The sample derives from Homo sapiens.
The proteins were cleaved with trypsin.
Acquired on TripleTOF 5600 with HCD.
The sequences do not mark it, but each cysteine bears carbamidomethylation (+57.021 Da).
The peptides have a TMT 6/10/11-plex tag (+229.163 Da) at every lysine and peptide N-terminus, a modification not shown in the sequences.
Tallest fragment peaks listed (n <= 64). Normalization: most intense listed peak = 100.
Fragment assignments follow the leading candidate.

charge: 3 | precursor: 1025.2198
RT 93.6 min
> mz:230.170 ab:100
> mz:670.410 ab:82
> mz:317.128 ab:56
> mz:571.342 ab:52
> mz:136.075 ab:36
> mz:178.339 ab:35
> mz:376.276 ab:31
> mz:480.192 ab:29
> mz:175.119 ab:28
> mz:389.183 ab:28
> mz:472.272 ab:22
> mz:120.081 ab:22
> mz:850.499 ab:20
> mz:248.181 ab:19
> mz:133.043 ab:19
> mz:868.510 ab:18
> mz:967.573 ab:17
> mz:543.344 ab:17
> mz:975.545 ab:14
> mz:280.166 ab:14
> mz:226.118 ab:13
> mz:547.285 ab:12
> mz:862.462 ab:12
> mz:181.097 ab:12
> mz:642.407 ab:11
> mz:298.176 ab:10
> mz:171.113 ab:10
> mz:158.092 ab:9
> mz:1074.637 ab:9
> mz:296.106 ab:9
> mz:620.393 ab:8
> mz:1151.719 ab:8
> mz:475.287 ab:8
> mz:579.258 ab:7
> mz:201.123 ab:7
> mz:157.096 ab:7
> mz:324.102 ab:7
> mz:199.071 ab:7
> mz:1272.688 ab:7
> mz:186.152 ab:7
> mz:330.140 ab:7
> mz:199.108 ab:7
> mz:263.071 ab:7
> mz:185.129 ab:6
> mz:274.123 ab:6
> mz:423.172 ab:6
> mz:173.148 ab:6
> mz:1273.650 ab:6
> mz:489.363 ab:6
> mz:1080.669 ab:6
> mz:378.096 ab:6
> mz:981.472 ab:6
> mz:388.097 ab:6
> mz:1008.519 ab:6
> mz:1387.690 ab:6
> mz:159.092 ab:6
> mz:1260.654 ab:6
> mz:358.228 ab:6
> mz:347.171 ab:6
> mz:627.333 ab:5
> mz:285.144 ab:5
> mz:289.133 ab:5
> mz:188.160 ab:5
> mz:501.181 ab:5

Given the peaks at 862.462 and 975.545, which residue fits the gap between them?
Observed difference: 113.083. Matching residue: leucine or isoleucine (L/I). Residue mass: 113.084.

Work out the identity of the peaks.
230.17 whole tag; 670.41 b_4; 571.34 b_3; 175.12 y_1; 472.27 b_2; 850.50 b_6-H2O; 868.51 b_6; 967.57 b_7; 543.34 a_3; 975.55 y_9; 280.17 int VPT-H2O; 547.29 y_5; 862.46 y_8; 298.18 int VPT; 158.09 y_1-NH3; 1272.69 y_12-CH4SO; 330.14 y_3-NH3; 1080.67 b_8; 378.10 int DM[Oxidation]D; 358.23 b_1; 347.17 y_3

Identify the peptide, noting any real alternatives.
QNVVPTVLALGSDVDM[Oxidation]DVLTTLSLGDR (prob. 0.99)

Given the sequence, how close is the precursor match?
Referenced to the computed m/z of 1025.2145, the error is +5.2 ppm.

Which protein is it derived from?
Collagen alpha-2(VI) chain (COL6A2, P12110), residues 967 to 993.

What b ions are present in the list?
b1, b2, b3, b4, b6, b7 and b8.